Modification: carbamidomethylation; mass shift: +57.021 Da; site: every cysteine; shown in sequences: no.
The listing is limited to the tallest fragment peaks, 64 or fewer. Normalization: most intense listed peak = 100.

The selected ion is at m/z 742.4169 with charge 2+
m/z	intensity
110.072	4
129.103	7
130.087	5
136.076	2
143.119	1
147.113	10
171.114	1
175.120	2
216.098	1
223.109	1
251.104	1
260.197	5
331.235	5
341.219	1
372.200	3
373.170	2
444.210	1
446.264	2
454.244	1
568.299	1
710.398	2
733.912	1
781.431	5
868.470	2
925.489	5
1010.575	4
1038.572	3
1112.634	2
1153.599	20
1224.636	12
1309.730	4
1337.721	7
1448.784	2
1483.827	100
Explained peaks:
147.113: y_1 +K
260.197: y_2 +L
331.235: y_3 +A
446.264: y_4 +D
1112.634: y_11
216.098: b_2 +SQ
372.200: b_3 +R
710.398: b_6 +PQL
781.431: b_7 +A
868.470: b_8 +S
925.489: b_9 +G
1038.572: b_10 +I
1153.599: b_11 +D
1224.636: b_12 +A
1337.721: b_13 +L
129.103: y_1-H2O
130.087: y_1-NH3
454.244: b_9-H2O²⁺
568.299: b_11-H2O²⁺
1010.575: a_10
1309.730: a_13
1483.827: p
143.119: internal-GI-CO
171.114: internal-GI
373.170: internal-SGID
Best hit: SQRPQLASGIDALK
ID confidence: very strong, 99%
Mods: none
Theoretical neutral mass: 1482.8154 Da
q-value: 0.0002
Protein's organism: Streptomyces rimosus
Precursor neutral mass: 1482.819 Da

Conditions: The biological source of the sample is Streptomyces rimosus subsp. rimosus. The peptides result from digestion with trypsin. Recorded on Q Exactive HF. Fragment peaks have been charge-reduced to 1+ wherever their charge could be determined.